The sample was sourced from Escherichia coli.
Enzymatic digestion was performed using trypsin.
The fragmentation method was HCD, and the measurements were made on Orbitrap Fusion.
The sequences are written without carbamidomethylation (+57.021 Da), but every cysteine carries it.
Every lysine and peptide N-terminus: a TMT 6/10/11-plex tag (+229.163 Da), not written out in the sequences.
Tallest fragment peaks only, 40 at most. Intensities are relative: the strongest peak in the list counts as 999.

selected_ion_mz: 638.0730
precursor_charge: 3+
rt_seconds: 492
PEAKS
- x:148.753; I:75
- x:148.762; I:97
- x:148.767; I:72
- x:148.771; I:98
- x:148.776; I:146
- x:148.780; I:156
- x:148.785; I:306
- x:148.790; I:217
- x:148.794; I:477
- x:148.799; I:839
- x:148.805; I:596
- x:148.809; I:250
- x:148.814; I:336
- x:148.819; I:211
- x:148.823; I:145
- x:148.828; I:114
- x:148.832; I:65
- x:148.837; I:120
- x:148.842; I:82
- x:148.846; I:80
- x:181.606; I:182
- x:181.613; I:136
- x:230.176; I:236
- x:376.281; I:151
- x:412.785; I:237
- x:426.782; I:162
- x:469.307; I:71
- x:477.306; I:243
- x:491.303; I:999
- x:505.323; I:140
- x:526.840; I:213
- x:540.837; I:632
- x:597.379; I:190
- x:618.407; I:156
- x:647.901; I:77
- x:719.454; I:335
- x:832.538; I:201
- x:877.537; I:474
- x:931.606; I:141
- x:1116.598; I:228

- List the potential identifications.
  KAGHEVITIEK
Match probability: 99%

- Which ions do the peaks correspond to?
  [(491.303, "b5(2+)"), (540.837, "b6(2+)"), (719.454, "y4"), (832.538, "y5"), (597.379, "b7(2+)"), (426.782, "b4(2+)"), (618.407, "y3"), (376.281, "y1"), (931.606, "y6"), (505.323, "y2"), (647.901, "b8(2+)")]